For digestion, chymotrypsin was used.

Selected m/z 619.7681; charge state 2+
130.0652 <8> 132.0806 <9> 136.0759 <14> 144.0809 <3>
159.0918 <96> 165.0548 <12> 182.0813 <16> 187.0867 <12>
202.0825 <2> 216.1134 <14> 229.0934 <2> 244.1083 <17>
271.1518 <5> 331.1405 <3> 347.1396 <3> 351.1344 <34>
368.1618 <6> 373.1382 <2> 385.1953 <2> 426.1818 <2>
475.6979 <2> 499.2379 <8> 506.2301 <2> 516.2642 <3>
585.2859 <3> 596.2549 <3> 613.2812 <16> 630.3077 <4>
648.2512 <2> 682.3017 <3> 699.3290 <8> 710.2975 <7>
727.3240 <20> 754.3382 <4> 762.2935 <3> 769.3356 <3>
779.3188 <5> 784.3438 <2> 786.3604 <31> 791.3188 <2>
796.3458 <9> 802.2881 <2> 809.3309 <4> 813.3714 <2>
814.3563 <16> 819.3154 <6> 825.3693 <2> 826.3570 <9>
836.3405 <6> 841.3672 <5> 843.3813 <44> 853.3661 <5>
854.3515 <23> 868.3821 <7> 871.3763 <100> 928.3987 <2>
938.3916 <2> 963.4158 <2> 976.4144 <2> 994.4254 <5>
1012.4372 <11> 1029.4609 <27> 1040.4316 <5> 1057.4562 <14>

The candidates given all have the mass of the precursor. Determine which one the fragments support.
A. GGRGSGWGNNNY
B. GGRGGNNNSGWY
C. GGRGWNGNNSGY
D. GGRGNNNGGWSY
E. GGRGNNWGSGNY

Which one? B, GGRGGNNNSGWY. Matched ions (b and y): 3 for A, 11 for B, 3 for C, 5 for D and 3 for E.

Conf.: confident, 99%
Explained peaks: 136.0759 = imm(Y), 159.0918 = imm(W), 182.0813 = y1+, 202.0825 = int NS, 216.1134 = int GW-CO, 229.0934 = int NN, 244.1083 = int GW, 271.1518 = b3+, 331.1405 = int SGW, 368.1618 = y2+, 385.1953 = b5+, 499.2379 = b6+, 585.2859 = a7+, 596.2549 = b7-NH3+, 613.2812 = b7+, 699.3290 = a8+, 710.2975 = b8-NH3+, 727.3240 = b8+, 786.3604 = a9+, 796.3458 = b9-H2O+, 814.3563 = b9+, 836.3405 = y7-H2O+, 843.3813 = a10+, 853.3661 = b10-H2O+, 854.3515 = y7+, 871.3763 = b10+, 1029.4609 = a11+, 1040.4316 = b11-NH3+, 1057.4562 = b11+